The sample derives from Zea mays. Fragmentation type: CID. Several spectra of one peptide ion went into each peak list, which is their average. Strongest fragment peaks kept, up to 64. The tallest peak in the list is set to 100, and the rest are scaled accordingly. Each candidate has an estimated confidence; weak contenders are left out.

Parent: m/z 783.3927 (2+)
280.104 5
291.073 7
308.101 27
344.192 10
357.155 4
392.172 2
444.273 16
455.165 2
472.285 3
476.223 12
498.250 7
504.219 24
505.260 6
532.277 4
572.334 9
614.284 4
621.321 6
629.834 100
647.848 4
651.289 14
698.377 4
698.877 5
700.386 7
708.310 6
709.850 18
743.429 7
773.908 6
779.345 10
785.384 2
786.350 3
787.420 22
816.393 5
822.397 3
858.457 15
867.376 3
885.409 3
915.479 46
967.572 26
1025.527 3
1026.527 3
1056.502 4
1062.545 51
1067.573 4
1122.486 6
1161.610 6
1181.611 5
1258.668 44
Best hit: FC(+57.02)PVFGASQQPISK (prob. 0.99)
Modified residues: carbamidomethylation on C2 | Monoisotopic mass: 1564.7708 Da | Stretches of unproven order: P11-K14
Peak identities:
a2	280.104
b2	308.101
PVF internal	344.192
C(+57.02)PV internal	357.155
y4	444.273
a4	476.223
b4	504.219
y5	572.334
y12-17^2+	621.321
y12^2+	629.834
b5	651.289
y6	700.386
b6	708.310
y13^2+	709.850
b7	779.345
y7	787.420
y8	858.457
y9	915.479
y10	1062.545
b10	1122.486
y11	1161.610
y12	1258.668